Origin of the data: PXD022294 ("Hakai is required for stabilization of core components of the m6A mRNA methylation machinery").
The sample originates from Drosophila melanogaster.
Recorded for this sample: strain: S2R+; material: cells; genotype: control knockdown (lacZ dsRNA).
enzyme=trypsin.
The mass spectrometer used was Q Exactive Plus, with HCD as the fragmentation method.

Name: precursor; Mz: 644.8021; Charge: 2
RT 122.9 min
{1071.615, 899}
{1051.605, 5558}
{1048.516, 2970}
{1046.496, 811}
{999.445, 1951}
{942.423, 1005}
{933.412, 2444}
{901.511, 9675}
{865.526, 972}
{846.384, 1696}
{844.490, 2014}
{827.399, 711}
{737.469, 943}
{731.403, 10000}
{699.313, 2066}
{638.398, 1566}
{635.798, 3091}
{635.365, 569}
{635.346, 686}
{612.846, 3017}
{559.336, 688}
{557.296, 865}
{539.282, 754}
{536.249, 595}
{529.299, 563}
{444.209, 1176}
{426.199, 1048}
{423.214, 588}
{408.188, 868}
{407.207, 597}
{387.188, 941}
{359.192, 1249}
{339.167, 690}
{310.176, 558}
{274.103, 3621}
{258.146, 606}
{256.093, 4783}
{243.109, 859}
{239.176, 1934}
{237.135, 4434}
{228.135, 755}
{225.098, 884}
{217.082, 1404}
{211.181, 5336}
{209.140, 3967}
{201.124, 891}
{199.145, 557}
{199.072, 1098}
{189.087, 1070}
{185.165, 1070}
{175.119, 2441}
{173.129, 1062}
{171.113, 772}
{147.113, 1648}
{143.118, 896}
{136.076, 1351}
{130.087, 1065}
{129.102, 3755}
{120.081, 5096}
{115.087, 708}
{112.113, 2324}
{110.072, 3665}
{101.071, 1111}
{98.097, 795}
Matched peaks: 101.071: a1, 120.081: immonium F, 136.076: immonium Y, 175.119: y1, 225.098: b2-H2O, 243.109: b2, 339.167: b3-NH3, 407.207: y3, 426.199: b4-NH3, 536.249: y4, 635.798: precursor-H2O^2, 699.313: y5, 846.384: y6, 933.412: y7, 1046.496: y8
Best hit: QNLSFYEMTR
Est. probability: 99%
Molecular formula: C56H85N15O18S; Protein match: ATP-dependent chromatin assembly factor large subunit (Acf, Q9V9T4)
Apparently also in the isolation window: DTGLGLSPTASLR, charge 2, m/z 644.35; its peaks: 217.082: b2, 274.103: b3, 387.188: b4, 444.209: b5, 557.296: b6, 731.403: y7, 844.490: y8, 901.511: y9, 1071.615: y11